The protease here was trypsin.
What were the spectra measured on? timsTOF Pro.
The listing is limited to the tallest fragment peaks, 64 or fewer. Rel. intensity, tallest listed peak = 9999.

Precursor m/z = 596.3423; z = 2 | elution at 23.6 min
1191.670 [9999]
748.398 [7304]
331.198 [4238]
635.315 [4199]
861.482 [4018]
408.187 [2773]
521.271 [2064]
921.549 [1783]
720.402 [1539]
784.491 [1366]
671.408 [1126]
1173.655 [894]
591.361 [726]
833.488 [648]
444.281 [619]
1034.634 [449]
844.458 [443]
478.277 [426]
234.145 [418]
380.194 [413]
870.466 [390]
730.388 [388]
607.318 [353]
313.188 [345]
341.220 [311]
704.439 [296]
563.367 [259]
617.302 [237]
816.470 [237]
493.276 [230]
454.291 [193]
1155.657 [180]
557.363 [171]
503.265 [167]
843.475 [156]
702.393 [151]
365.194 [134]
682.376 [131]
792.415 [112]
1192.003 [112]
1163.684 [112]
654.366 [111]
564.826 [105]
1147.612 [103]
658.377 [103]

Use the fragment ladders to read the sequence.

The neutral mass calculated from the precursor m/z 596.3423 and charge 2+ is 1190.670 Da.

y series, C-terminal residue first, counted from water plus a proton (19.018):
y2 234.145: +215.127 = a gap that fits K + S (order open)
y3 331.198: +97.053 = P
y4 444.281: +113.083 = L/I
y5 557.363: +113.082 = L/I
y6 671.408: +114.045 = N
y7 784.491: +113.083 = L/I
y8 921.549: +137.058 = H
y9 1034.634: +113.085 = L/I
From the end of the y ladder to the whole peptide (MH+): 157.04 = E with the terminal +27.99

The b ladder begins at 1.007 (a proton) and is read from the N-terminus:
b? 408.187: +407.180 = an unread stretch
b? 521.271: +113.084 = L/I
b? 635.315: +114.044 = N
b? 748.398: +113.083 = L/I
b? 861.482: +113.084 = L/I
Gap between the last b ion and the whole peptide (MH+, less water): 312.18 = maybe R + R

Sequence with mass gaps: [Formyl]-ELHLNLLP<gap 215.127>. L = Leu or Ile.

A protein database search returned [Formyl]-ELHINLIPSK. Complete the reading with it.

215.127: SK, 215.127 by calculation
The peptide's calculated mass is 1190.666 Da.

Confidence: 90%
What each peak is: y2 at 234.145; y3-H2O at 313.188; y3 at 331.198; int. INL at 341.220; int. HIN at 365.194; a3 at 380.194; b3 at 408.187; y4 at 444.281; int. LHIN at 478.277; a4 at 493.276; b4-H2O at 503.265; b4 at 521.271; y5 at 557.363; a5 at 607.318; b5-H2O at 617.302; b5 at 635.315; y6 at 671.408; a6 at 720.402; b6-H2O at 730.388; b6 at 748.398; y7 at 784.491; a7 at 833.488; b7-H2O at 843.475; b7-NH3 at 844.458; b7 at 861.482; y8 at 921.549; y9 at 1034.634; parent at 1191.670